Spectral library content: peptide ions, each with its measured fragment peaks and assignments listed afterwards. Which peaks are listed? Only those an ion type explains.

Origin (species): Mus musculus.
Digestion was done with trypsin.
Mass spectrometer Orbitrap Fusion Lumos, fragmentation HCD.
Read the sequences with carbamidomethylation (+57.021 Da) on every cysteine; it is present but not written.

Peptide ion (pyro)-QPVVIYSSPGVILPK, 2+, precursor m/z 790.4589
129.102 4 y1-H2O
147.112 4 y1
171.148 23 internal VV-CO
185.164 7 internal VI-CO
199.143 8 internal VV
213.159 4 internal VI
226.154 8 y2-H2O
244.165 35 y2
254.150 7 internal PGV
280.165 25 a3
308.161 10 b3
339.238 5 y3-H2O
357.249 21 y3
367.234 14 internal PGVI
379.234 92 a4
407.229 100 b4
470.335 10 y4
480.321 9 internal PGVIL
492.318 15 a5
520.314 46 b5
683.381 7 b6
723.478 29 y7
810.518 11 y8
897.543 40 y9
1060.609 67 y10
1173.690 18 y11
ID confidence: confident, 99%

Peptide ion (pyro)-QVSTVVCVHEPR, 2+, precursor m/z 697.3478
173.128 9 internal TV-CO
175.118 25 y1
201.124 11 internal TV
272.171 70 y2
381.177 59 b4-H2O
399.189 22 b4
401.213 24 y3
448.722 9 y7^2
470.263 12 a5
480.245 48 b5-H2O
498.256 41 b5
538.273 54 y4
592.300 10 y10^2
597.325 15 b6
637.341 30 y5
797.374 98 y6
896.441 100 y7
976.455 12 b9-NH3
995.501 14 y8
1122.522 13 b10
ID confidence: confident, 99%